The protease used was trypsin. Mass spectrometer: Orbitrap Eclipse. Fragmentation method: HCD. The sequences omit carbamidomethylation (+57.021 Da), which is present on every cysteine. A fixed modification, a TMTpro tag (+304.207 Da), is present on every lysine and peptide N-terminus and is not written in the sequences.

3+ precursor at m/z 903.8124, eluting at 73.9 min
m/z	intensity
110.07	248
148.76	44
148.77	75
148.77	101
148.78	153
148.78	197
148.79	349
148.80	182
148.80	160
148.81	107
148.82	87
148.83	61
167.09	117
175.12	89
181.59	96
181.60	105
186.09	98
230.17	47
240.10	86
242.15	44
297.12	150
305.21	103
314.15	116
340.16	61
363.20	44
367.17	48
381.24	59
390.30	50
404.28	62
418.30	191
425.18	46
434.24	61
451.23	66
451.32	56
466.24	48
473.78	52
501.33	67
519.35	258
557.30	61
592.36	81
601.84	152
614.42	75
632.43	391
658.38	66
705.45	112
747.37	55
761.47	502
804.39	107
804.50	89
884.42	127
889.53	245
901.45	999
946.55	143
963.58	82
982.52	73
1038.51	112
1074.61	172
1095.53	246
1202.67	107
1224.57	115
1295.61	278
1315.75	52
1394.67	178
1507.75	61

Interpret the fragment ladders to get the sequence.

Precursor at m/z 903.8124 and 3+, hence neutral mass 2708.415 Da.

Here is the y series, read from the C-terminus and starting from water plus a proton (19.018):
y1 175.12: +156.10 = R
y3 363.20: +188.08 = a gap that fits G + M, or S + T (order open)
y4 434.24: +71.04 = A
y ion 747.37: +313.13 = residues not identified by this step
y ion 804.39: +57.02 = G
y ion 901.45: +97.06 = P
y ion 1038.51: +137.06 = H
y ion 1095.53: +57.02 = G
y ion 1224.57: +129.04 = E
y ion 1295.61: +71.04 = A
y ion 1394.67: +99.06 = V
y ion 1507.75: +113.08 = L/I
Final y -> MH+: 1201.67 = residues not identified by this step

Reading the b ions from the N-terminus, with a proton (1.007) as the start:
b1 418.30: +417.29 = L/I with the terminal +304.21
b2 519.35: +101.05 = T
b3 632.43: +113.08 = L/I
b4 761.47: +129.04 = E
b5 889.53: +128.06 = Q
b6 946.55: +57.02 = G
b7 1074.61: +128.06 = Q
b8 1202.67: +128.06 = Q
b9 1315.75: +113.08 = L/I

Partial sequence: LTLEQGQQLVAEGHPG[gap 313.13]A[gap 188.08]R. Mass does not tell L from I, so L stands for either.

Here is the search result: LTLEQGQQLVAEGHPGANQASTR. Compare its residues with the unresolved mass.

The gap of 313.13 is ANQ, calculated 313.139.
The gap of 188.08 is ST, calculated 188.080.
Whole peptide: calculated 2708.417 Da, measured 2708.415.

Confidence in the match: 0.99
Matched peaks:
901.45	y(9)
761.47	b(4)
632.43	b(3)
1295.61	y(13)
519.35	b(2)
110.07	immonium H
1095.53	y(11)
889.53	b(5)
418.30	b(1)
1394.67	y(14)
1074.61	b(7)
946.55	b(6)
884.42	y(9)-NH3
314.15	QGQ internal
1224.57	y(12)
1038.51	y(10)
804.39	y(8)
1202.67	b(8)
305.21	whole tag
186.09	QG internal
175.12	y(1)
614.42	b(3)-H2O
501.33	b(2)-H2O
451.23	y(9) 2+
1507.75	y(15)
340.16	PGAN internal
434.24	y(4)
747.37	y(7)
1315.75	b(9)
390.30	a(1)
363.20	y(3)
242.15	QL internal